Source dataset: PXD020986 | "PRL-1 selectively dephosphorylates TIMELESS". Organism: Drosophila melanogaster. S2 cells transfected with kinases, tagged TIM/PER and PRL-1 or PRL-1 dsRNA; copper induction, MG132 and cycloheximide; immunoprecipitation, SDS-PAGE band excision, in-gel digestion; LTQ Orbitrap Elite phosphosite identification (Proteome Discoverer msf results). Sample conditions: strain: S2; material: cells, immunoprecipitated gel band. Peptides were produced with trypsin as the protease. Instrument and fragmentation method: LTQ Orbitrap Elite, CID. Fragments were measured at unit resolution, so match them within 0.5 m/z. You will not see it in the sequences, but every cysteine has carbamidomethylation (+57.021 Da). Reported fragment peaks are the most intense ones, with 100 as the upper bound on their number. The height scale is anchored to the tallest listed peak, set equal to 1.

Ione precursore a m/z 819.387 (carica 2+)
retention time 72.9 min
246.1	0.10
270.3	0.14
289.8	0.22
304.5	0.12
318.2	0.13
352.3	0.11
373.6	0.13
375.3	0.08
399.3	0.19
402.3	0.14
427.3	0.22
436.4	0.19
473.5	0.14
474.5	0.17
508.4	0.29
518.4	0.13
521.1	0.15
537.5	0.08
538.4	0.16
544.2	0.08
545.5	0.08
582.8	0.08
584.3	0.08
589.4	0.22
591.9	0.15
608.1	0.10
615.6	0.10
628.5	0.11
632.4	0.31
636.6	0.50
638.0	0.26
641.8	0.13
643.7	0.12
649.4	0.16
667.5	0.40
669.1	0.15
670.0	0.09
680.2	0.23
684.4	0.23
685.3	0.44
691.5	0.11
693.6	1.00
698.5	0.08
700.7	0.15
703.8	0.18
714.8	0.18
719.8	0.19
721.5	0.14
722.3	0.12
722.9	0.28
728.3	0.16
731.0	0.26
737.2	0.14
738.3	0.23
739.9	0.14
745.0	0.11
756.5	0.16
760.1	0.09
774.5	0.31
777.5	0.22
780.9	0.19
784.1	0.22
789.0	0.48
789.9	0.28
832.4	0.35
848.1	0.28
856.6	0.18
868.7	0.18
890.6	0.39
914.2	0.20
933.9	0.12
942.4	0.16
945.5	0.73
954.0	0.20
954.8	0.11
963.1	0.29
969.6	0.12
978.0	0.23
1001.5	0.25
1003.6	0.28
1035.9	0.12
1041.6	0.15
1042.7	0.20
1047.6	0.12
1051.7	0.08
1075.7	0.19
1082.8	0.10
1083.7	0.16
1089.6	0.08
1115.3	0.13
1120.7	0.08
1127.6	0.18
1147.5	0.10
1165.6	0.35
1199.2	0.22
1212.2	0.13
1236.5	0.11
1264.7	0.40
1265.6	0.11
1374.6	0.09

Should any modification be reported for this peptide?
Yes, namely cyclisation to pyroglutamate on the N-terminus.

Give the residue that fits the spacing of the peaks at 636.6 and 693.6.
The residue mass of glycine (G) is 57.0, which matches the gap of 57.0.

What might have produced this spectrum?
[-17.0265]-QEDAEEFLGYVLNK (0.99)

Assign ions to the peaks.
| m/z | ion |
|---|---|
| 399.3 | a(4) |
| 427.3 | b(4) |
| 473.5 | y(4) |
| 538.4 | b(5)-H2O |
| 636.6 | y(5) |
| 667.5 | b(6)-H2O |
| 685.3 | b(6) |
| 693.6 | y(6) |
| 832.4 | b(7) |
| 945.5 | b(8) |
| 1082.8 | y(9) |
| 1147.5 | b(10)-H2O |
| 1165.6 | b(10) |
| 1264.7 | b(11) |
| 1265.6 | b(11) 13C |

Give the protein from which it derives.
ubiquitinyl hydrolase 1 (Usp10, Q9W0L7), residues 1224 to 1237.